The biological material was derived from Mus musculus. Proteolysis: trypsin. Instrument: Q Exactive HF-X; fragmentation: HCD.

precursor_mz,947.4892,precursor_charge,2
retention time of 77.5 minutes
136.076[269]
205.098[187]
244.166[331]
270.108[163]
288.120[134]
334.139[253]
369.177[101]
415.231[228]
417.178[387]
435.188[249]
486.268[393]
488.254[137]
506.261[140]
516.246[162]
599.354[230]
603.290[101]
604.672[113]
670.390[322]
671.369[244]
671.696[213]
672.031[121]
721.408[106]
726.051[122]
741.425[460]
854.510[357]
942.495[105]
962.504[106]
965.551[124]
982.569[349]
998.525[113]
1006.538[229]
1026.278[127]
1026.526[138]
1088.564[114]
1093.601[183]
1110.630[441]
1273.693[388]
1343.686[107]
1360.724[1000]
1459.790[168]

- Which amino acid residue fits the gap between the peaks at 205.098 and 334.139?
  The observed gap, 129.041, agrees with the residue mass of glutamate (E), 129.043.

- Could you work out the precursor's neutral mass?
  Computed: 1892.964 Da. Method: (m/z − 1.00728) × 2.

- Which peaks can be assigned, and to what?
  - imm(Y), 136.076
- b2, 205.098
- y2, 244.166
- int GET-18, 270.108
- int GET, 288.120
- b3, 334.139
- y4, 415.231
- b4-18, 417.178
- b4, 435.188
- y5, 486.268
- b5-18, 516.246
- y6, 599.354
- y7, 670.390
- y8, 741.425
- y9, 854.510
- y10-17, 965.551
- y10, 982.569
- y11-17, 1093.601
- y11, 1110.630
- y12, 1273.693
- y13-17, 1343.686
- y13, 1360.724
- y14, 1459.790

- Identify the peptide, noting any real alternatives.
    FGETVSYQQLAALAGNPK | 99%

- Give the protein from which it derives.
  Methylated-DNA--protein-cysteine methyltransferase (Mgmt, P26187), residues 112 to 129.

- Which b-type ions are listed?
  b2, b3 and b4.